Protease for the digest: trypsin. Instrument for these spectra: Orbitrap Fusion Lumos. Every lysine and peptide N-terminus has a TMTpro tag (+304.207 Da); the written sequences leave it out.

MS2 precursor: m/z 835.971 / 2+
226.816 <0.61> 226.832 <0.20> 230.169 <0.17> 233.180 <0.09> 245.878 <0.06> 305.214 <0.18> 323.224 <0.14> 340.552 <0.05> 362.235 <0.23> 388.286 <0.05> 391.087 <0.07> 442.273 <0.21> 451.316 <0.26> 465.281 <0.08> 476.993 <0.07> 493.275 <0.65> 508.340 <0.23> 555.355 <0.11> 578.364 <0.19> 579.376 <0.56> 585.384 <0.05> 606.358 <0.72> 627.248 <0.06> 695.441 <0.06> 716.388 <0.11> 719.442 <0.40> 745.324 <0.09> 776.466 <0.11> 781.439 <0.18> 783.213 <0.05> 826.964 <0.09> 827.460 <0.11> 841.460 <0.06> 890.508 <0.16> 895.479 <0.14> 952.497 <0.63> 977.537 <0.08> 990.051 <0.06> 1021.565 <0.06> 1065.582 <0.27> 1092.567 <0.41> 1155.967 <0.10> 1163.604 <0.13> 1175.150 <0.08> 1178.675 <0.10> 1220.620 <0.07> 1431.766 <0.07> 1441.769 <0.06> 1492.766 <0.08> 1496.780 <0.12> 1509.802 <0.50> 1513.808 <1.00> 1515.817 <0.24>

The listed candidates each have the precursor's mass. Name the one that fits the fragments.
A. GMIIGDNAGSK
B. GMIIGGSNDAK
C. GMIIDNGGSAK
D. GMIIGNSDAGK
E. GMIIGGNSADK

Selected: D, GMIIGNSDAGK.

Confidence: very high, 99%
What each peak is: 451.316 = y1 +K, 508.340 = y2 +G, 579.376 = y3 +A, 781.439 = y5 +SD, 895.479 = y6 +N, 952.497 = y7 +G, 1065.582 = y8 +I, 1178.675 = y9 +I, 362.235 = b1 +G, 493.275 = b2 +M, 606.358 = b3 +I, 719.442 = b4 +I, 776.466 = b5 +G, 890.508 = b6 +N, 977.537 = b7 +S, 1092.567 = b8 +D, 1163.604 = b9 +A, 1220.620 = b10 +G, 465.281 = a2, 578.364 = a3, 826.964 = prec-H2O++, 827.460 = prec-NH3++, 305.214 = tag ion